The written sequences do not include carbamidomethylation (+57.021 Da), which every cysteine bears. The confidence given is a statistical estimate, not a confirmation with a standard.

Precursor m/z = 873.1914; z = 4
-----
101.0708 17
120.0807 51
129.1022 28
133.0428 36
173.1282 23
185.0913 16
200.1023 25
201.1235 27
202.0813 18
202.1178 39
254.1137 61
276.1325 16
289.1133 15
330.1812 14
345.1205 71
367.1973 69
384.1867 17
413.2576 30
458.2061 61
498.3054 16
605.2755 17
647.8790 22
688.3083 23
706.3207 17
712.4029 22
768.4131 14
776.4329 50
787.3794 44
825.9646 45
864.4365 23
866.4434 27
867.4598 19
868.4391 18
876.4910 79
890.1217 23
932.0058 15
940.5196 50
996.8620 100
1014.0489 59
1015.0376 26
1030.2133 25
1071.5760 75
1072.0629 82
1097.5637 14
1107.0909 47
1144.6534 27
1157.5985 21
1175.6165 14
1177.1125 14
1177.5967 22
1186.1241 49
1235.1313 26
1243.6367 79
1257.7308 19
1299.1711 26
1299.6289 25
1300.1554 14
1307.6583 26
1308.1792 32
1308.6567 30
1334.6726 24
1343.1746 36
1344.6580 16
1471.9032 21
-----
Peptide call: [Acetyl]-AACIFTVAQDGTADFQTVQEAIDAVPLGNIRR
Assignment confidence: 99%
Alternative assignments: none in contention
PTMs: acetylation on the N-terminus | Precursor error: +0.2 ppm | Cleavages seen: 21 of 31 | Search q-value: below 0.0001 | Measured neutral mass: 3488.736 Da
Annotated peaks: Imm-Q at 101.0708 | Imm-F at 120.0807 | Imm-C(cam) at 133.0428 | int. TV-CO at 173.1282 | b2 at 185.0913 | int. AQ at 200.1023 | int. TV at 201.1235 | int. FQ at 276.1325 | b3 at 345.1205 | y7^2 at 413.2576 | b4 at 458.2061 | y9^2 at 498.3054 | b5 at 605.2755 | y12^2 at 647.8790 | b6-H2O at 688.3083 | b6 at 706.3207 | y13^2 at 712.4029 | y14^2 at 776.4329 | b7-H2O at 787.3794 | y15^2 at 825.9646 | y16^2 at 876.4910 | y17-NH3^2 at 932.0058 | y17^2 at 940.5196 | y18^2 at 1014.0489 | y19^2 at 1071.5760 | y20^2 at 1107.0909 | y21^2 at 1157.5985 | y22-H2O^2 at 1177.1125 | y22-NH3^2 at 1177.5967 | y22^2 at 1186.1241 | y23-NH3^2 at 1235.1313 | y23^2 at 1243.6367 | y24-NH3^2 at 1299.1711 | y24^2 at 1307.6583 | y25-NH3^2 at 1334.6726 | y25^2 at 1343.1746

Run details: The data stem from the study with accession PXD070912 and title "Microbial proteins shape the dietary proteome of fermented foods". Bead-beating lysis in 5% SDS, S-Trap digestion with trypsin, 1 µg peptides on 75 cm PepMap C18 nanoLC, 140 min gradient, Orbitrap Exploris 480 DDA top-15. Sample details: material: tempeh; extract: SDS lysate, S-Trap tryptic peptides. For digestion, trypsin was used. Instrument: Orbitrap Exploris 480 (fragmentation by HCD).